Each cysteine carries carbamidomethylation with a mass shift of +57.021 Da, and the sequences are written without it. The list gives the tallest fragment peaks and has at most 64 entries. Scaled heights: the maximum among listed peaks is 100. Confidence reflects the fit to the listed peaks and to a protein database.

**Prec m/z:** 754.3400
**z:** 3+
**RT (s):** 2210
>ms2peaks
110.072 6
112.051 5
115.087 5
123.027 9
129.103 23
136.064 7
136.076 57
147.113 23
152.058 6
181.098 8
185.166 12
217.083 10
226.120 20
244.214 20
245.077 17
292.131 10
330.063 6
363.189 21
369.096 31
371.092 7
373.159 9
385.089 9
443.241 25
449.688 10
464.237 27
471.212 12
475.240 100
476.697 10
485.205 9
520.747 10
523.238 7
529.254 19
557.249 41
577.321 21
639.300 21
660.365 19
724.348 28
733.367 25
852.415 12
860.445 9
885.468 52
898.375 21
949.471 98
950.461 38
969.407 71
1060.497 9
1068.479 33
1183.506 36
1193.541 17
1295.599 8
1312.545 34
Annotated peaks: Imm-H = 110.072; y1-H2O = 129.103; Imm-Y = 136.076; y1 = 147.113; int. SE = 217.083; int. PQ = 226.120; int. ED = 245.077; b2 = 292.131; y3 = 363.189; y8-CH4SO²⁺ = 443.241; b7²⁺ = 449.688; y4 = 464.237; y8²⁺ = 475.240; b8-NH3²⁺ = 476.697; b8²⁺ = 485.205; a4 = 529.254; b4 = 557.249; y5 = 577.321; y7 = 852.415; y8-CH4SO = 885.468; b7 = 898.375; y8 = 949.471; b8 = 969.407; y9-H2O = 1060.497; b9 = 1068.479; b10 = 1183.506; y10 = 1193.541; b11 = 1312.545
Proposed peptides:
1) YQQHPEDAVDEPQM[Oxidation]LTSEK: 99%
Error: +1.2 ppm; Matched intensity: 73%; Protein: DNA (cytosine-5)-methyltransferase 1 (Dnmt1, P13864); Protein's organism: Mus musculus; Observed mass: 2259.998 Da

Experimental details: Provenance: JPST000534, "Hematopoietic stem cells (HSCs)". Biological source: Mus musculus. Conditions of this sample: material: hematopoietic stem cells. Peptides were produced with trypsin as the protease. Source instrument: Orbitrap Fusion Lumos.